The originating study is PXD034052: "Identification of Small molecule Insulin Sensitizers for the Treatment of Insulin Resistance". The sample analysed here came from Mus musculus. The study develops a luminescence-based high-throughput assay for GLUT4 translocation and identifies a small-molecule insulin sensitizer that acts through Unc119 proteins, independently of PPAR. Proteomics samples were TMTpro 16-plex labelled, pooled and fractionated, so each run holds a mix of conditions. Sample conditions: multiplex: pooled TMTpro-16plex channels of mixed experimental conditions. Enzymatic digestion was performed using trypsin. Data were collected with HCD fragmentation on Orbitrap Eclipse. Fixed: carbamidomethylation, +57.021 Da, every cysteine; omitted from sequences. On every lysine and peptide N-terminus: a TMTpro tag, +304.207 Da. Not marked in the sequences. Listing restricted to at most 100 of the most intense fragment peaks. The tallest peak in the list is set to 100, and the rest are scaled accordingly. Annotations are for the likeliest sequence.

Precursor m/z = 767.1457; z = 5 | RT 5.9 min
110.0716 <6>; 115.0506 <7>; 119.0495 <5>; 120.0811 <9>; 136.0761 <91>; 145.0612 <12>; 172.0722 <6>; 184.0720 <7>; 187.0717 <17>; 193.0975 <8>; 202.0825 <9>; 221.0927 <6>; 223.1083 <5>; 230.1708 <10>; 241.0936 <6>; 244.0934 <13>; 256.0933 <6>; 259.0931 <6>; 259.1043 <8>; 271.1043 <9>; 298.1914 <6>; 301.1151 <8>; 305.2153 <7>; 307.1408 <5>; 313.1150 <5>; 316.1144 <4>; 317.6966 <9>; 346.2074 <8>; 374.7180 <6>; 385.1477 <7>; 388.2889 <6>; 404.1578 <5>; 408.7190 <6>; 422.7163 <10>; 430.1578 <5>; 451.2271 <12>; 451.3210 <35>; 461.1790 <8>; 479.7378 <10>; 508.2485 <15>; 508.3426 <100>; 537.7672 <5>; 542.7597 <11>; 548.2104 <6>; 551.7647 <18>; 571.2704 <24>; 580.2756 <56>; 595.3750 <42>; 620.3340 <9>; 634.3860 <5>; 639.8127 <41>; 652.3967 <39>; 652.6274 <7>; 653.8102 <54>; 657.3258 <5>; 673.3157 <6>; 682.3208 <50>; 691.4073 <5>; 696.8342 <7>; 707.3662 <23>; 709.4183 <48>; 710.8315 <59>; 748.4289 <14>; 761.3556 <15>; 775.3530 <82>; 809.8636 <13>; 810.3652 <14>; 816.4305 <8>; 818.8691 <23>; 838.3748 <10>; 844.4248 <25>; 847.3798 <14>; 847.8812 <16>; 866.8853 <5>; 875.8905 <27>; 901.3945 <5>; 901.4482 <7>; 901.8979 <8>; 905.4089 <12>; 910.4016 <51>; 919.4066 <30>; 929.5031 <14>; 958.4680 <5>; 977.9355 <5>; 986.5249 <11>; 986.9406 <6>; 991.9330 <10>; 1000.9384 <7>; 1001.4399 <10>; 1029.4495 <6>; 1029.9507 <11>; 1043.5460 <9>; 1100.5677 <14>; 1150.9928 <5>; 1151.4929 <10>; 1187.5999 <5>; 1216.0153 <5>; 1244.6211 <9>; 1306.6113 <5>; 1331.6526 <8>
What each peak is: 451.3210: y1, 508.3426: y2, 595.3750: y3, 298.1914: y3++, 652.3967: y4, 709.4183: y5, 929.5031: y7, 986.5249: y8, 1043.5460: y9, 1100.5677: y10, 1187.5999: y11, 1244.6211: y12, 1331.6526: y13, 620.3340: b5, 707.3662: b6, 844.4248: b7, 422.7163: b7++, 901.4482: b8, 451.2271: b8++, 958.4680: b9, 479.7378: b9++, 508.2485: b10++, 551.7647: b11++, 580.2756: b12++, 1306.6113: b13, 653.8102: b13++, 682.3208: b14++, 710.8315: b15++, 775.3530: b16++, 818.8691: b17++, 847.3798: b18++, 875.8905: b19++, 919.4066: b20++, 1000.9384: b21++, 1029.4495: b22++, 1150.9928: b25++, 634.3860: y4-H2O, 317.6966: y4-H2O++, 691.4073: y5-H2O, 346.2074: y5-H2O++, 748.4289: y6-H2O, 374.7180: y6-H2O++, 657.3258: y13-H2O++, 542.7597: b11-H2O++, 571.2704: b12-H2O++, 673.3157: b14-H2O++, 809.8636: b17-H2O++, 838.3748: b18-H2O++, 866.8853: b19-H2O++, 910.4016: b20-H2O++, 991.9330: b21-H2O++, 816.4305: a7, 115.0506: internal GG, 145.0612: internal GS, 172.0722: internal GGG, 184.0720: internal GSG-H2O, 187.0717: internal GE, 193.0975: internal YG-CO, 202.0825: internal GSG, 221.0927: internal YG, 244.0934: internal GGE, 259.0931: internal EE, 259.1043: internal GSGG, 301.1151: internal GGGE, 316.1144: internal GEE, 110.0716: imm. H, 120.0811: imm. F, 136.0761: imm. Y, 305.2153: whole tag, 810.3652: b17-H2O++ isotope, 847.8812: b18++ isotope, 1001.4399: b21++ isotope, 1029.9507: b22++ isotope, 1151.4929: b25++ isotope
Candidate sequences:
1. GGSGGSHGGGSGFGGESGGSYGGGEEASGSGGGYGGGSGK	very high
Modified residues: only the fixed ones
Formula: C143[13C]14H233N45[15N]4O63
Calculated mass: 3830.6886 Da
Backbone bonds with an ion: 31 of 39
Source protein: Keratin, type I cytoskeletal 9 (KRT9, P35527)
Protein's organism: Homo sapiens
Observed mass: 3830.692 Da